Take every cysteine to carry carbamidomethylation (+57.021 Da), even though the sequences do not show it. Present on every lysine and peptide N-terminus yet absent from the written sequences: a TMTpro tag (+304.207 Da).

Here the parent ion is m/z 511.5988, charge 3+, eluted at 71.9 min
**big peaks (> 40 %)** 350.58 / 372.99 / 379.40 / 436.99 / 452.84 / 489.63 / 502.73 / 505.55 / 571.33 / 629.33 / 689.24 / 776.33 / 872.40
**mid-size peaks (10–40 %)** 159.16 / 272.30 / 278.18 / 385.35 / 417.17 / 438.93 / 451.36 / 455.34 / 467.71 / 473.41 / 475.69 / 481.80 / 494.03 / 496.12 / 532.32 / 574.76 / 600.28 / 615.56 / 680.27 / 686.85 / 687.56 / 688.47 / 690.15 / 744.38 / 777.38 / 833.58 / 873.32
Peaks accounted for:
- 571.33: b2
- 505.55: precursor-H2O+++
- 379.40: b3++
- 776.33: y6
- 629.33: y5
- 452.84: b4++
- 481.80: y7++
- 159.16: immonium W
- 680.27: b8++
- 777.38: y6 iso1
- 385.35: y3
- 272.30: y2
- 574.76: b6++
Putative IDs:
1. EHWFDELPR [0.99]
PTMs: only the fixed ones
Elemental formula: C65[13C]7H102N16[15N]2O19
Theoretical neutral mass: 1531.7744 Da
Backbone bonds with an ion: 6 of 8
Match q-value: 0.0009
Protein: Two pore channel protein 1 (TPCN1, Q9ULQ1)
Protein positions: 417-425
Order not shown by the fragments: E1-H2, D5-E6

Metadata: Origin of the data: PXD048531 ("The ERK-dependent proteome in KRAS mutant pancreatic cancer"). The specimen is from Homo sapiens. The study maps ERK-dependent protein and phosphosite changes in KRAS mutant pancreatic cancer cell lines treated with the selective ERK1/2 inhibitor SCH772984 or DMSO for 1 and 24 h. Each cell line forms one TMTpro 16-plex set (quadruplicates per condition and time), fractionated by high-pH reversed phase and analysed for global proteome and Fe-NTA/TiO2-enriched phosphoproteome. Urea lysis, reduction/alkylation, LysC/trypsin digestion, TMTpro 16-plex labelling, high-pH RP fractionation (24 proteome fractions; Fe-NTA then TiO2 phosphoenrichment), nanoLC C18 120 min on Orbitrap Fusion Lumos, SPS-MS3 for proteome, HCD MS2 for phosphoproteome. Digestion of the proteins employed trypsin. Spectra were acquired by CID fragmentation; the instrument was Orbitrap Fusion Lumos. Fragment tolerance: 0.5 m/z.